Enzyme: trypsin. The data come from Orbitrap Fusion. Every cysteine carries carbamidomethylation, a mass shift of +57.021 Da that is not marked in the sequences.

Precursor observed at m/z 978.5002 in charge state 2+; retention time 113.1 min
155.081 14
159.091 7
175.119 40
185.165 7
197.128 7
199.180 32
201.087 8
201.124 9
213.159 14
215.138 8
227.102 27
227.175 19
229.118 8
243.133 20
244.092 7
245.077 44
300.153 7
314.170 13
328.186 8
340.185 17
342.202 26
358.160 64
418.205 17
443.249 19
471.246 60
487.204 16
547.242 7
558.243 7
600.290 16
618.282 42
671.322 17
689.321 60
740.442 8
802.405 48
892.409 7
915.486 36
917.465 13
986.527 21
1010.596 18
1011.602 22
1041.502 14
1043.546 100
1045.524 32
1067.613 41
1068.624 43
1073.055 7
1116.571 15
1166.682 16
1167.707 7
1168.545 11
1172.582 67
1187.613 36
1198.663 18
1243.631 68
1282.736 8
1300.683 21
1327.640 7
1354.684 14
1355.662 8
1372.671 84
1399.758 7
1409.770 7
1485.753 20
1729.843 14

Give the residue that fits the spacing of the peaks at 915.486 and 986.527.
Spacing 71.041 -> alanine (A), residue mass 71.037.

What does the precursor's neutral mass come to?
1954.986 Da [(m/z − 1.00728) × 2].

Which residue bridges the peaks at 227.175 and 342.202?
Peak-to-peak difference 115.027; matches aspartate (D), residue mass 115.027.

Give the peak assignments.
175.119 is y1, 418.205 is y3, 547.242 is y4, 618.282 is y5, 689.321 is y6, 802.405 is y7, 915.486 is y8, 986.527 is y9, 1043.546 is y10, 1172.582 is y11, 1243.631 is y12, 1372.671 is y13, 1485.753 is y14, 1729.843 is y16, 227.175 is b2, 342.202 is b3, 471.246 is b4, 1041.502 is b10, 1409.770 is b14, 1355.662 is y13-NH3, 199.180 is a2, 443.249 is a4, 201.087 is internal-EA, 201.124 is internal-ID-CO, 215.138 is internal-EI-CO, 229.118 is internal-ID, 243.133 is internal-EI, 244.092 is internal-EN, 245.077 is internal-DE, 314.170 is internal-IEA, 358.160 is internal-IDE, 487.204 is internal-DEIE

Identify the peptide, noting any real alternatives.
IIDEIEAEGALLAAENER
Conf.: near certain
Probable second peptide in the scan: LVDESGADVGPGGLGELLVR/2 at m/z 977.02, with 213.159 is b2, 328.186 is b3, 1010.596 is y10, 1067.613 is y11, 1166.682 is y12